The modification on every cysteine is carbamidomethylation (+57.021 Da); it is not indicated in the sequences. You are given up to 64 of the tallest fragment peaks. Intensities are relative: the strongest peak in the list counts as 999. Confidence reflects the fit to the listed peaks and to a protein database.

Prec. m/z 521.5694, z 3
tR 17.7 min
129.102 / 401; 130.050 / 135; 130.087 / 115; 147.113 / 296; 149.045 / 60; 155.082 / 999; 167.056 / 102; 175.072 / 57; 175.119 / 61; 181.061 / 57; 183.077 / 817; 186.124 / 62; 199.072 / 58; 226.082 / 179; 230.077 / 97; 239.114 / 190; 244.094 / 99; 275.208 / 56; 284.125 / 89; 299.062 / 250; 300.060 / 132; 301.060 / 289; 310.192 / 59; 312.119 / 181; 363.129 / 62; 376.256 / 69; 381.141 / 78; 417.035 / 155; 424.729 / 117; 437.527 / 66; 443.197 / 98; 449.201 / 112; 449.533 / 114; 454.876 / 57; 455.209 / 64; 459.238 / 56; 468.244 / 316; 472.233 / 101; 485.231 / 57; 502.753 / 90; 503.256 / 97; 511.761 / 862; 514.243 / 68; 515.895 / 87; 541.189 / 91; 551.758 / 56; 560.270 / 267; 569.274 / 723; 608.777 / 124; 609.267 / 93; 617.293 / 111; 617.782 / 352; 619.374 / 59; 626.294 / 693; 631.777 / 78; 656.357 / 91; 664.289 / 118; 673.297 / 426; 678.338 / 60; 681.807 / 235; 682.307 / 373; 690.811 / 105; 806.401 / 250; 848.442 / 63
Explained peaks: 147.11 = y1, 275.21 = y2, 376.26 = y3, 619.37 = y5, 310.19 = y5²⁺, 848.44 = y7, 424.73 = y7²⁺, 468.24 = y8²⁺, 511.76 = y9²⁺, 569.27 = y10²⁺, 626.29 = y11²⁺, 690.81 = y12²⁺, 183.08 = b2, 312.12 = b3, 541.19 = b5, 129.10 = y1-H2O, 130.09 = y1-NH3, 459.24 = y8-H2O²⁺, 502.75 = y9-H2O²⁺, 560.27 = y10-H2O²⁺, 617.29 = y11-H2O²⁺, 617.78 = y11-NH3²⁺, 681.81 = y12-H2O²⁺, 682.31 = y12-NH3²⁺, 155.08 = a2, 284.13 = a3, 515.90 = precursor-NH3³⁺, 175.07 = int(SS), 226.08 = int(EN-H2O), 230.08 = int(ND), 244.09 = int(EN), 503.26 = y9-H2O²⁺ iso1
Likeliest peptide: (pyro)-QAENDSSNDDKTKK
Certainty: high, 99%
Next best: -
Modified residues: cyclisation to pyroglutamate on the N-terminus
Molecular formula: C61H99N19O29
Precursor error: +0.5 ppm
Explained intensity: 69%
Bonds covered: 10 of 13
Protein: Serrate RNA effector molecule homolog (SRRT, Q9BXP5)
Taxon: Homo sapiens
Observed mass: 1561.686 Da
Residues the ladder does not order: Q1-A2, N8-D9, D10-K11

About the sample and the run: Biological source: Homo sapiens. Recorded for this sample: material: glioblastoma cell line cells. Fragmentation type: HCD.